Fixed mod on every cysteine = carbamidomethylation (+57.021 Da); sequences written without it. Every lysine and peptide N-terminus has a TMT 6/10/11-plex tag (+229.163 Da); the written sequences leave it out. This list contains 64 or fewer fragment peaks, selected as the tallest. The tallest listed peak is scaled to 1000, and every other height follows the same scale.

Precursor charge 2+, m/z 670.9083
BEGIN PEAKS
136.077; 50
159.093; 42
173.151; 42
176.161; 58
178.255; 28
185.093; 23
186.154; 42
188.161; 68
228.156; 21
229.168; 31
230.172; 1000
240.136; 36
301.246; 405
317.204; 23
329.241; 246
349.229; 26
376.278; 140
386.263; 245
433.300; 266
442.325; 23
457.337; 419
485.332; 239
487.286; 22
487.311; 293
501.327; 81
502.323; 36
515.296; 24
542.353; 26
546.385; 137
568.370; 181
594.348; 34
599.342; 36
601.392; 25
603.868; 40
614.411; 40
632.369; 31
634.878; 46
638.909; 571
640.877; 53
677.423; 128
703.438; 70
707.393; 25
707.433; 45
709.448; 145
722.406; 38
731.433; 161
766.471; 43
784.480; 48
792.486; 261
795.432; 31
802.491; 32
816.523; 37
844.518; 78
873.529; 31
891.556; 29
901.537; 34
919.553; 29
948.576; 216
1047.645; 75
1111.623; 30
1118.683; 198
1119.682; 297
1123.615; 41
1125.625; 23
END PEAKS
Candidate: VGVM(+15.99)YLGK (confident)
Mass error: +6.0 ppm
Share of listed intensity explained: 67%
Organism: Desulfitobacterium hafniense
Neutral mass: 1339.802 Da
Annotation: 136.08 immonium Y | 230.17 tag ion | 301.25 a1 | 329.24 b1 | 376.28 y1 | 386.26 b2 | 433.30 y2 | 457.34 a3 | 485.33 b3 | 546.39 y3 | 568.37 b4-CH4SO | 632.37 b4 | 638.91 p-CH4SO²⁺ | 709.45 y4 | 731.43 b5-CH4SO | 792.49 y5-CH4SO | 795.43 b5 | 844.52 b6-CH4SO | 891.56 y6-CH4SO | 901.54 b7-CH4SO | 948.58 y7-CH4SO

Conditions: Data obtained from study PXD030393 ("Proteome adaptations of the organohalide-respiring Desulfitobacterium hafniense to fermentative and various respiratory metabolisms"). Sampled organism(s): Desulfitobacterium hafniense DCB-2. Sample details: strain: DCB-2; material: cells; extract: OFF-Gel peptide fraction; fraction: 12. Digestion was done with trypsin. Instrument used: Orbitrap Fusion Lumos. Fragmentation used: HCD.